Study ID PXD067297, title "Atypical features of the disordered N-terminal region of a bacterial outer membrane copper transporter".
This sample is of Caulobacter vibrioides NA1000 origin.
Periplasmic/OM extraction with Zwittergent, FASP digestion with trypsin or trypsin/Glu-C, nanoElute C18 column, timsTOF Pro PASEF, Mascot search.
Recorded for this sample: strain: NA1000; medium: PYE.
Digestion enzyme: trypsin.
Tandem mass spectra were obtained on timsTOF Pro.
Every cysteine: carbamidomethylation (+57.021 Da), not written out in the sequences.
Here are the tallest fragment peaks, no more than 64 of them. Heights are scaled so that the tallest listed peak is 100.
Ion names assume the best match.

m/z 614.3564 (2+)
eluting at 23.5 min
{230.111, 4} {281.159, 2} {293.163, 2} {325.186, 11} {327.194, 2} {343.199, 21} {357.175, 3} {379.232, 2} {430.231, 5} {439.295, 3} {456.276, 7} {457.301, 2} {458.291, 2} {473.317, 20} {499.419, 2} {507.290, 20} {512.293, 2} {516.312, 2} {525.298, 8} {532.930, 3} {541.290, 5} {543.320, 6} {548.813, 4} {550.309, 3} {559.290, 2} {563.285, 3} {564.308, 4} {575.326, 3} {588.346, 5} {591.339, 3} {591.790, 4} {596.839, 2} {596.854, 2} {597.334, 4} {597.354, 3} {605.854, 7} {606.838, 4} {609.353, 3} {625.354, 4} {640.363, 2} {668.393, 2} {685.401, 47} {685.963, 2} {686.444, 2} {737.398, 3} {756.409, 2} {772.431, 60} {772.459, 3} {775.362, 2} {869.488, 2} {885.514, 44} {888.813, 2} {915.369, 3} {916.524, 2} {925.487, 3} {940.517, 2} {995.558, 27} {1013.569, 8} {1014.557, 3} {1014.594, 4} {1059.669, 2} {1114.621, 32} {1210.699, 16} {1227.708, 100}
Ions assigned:
325.19  b3-H2O
343.20  b3
430.23  int TQLS
456.28  b4
473.32  y4
507.29  y9++
525.30  b5-H2O
543.32  b5
548.81  y10-H2O++
588.35  y5
605.85  precursor-NH3++
640.36  b6
685.40  y6
772.43  y7
885.51  y8
925.49  b9
995.56  y9-H2O
1013.57  y9
1114.62  y10
1227.71  precursor
ID: LTQLSPDLGKR, probability 99%
Modifications: none
Molecular formula: C53H94N16O17
Precursor mass error: -0.0 ppm
Matched intensity: 77%
Precursor neutral mass: 1226.698 Da